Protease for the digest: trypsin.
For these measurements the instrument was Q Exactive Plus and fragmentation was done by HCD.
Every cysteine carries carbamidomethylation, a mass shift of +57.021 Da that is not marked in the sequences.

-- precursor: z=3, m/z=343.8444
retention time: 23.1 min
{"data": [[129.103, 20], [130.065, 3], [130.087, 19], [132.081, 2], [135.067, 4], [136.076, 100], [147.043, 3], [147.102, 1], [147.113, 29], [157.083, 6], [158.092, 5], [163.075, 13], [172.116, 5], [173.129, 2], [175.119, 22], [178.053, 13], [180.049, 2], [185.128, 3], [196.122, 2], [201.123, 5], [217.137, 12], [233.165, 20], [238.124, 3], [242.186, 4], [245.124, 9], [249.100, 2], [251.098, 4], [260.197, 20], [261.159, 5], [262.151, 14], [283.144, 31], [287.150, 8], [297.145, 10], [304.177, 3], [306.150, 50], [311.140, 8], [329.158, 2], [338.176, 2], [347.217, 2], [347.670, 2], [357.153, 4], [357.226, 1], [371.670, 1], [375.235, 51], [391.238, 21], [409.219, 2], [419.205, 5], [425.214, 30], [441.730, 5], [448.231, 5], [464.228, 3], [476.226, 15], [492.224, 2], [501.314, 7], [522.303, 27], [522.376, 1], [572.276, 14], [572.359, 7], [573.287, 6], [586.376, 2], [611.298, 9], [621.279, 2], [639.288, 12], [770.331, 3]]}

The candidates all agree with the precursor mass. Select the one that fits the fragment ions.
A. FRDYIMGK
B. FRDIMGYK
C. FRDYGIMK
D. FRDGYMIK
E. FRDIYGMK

Answer: D, FRDGYMIK. Matching b and y ions: 4 for A, 4 for B, 7 for C, 10 for D and 4 for E.

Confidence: high, 99%
Fragment matches: 129.103 y1-H2O+; 130.087 y1-NH3+; 136.076 immonium Y; 147.113 y1+; 196.122 y3++; 242.186 y2-H2O+; 260.197 y2+; 287.150 b2-NH3+; 304.177 b2+; 311.140 b5-H2O++; 329.158 RDG internal; 391.238 y3+; 419.205 b3+; 441.730 y7++; 448.231 a4+; 476.226 b4+; 492.224 RDGY internal; 611.298 a5+; 621.279 b5-H2O+; 639.288 b5+; 770.331 b6+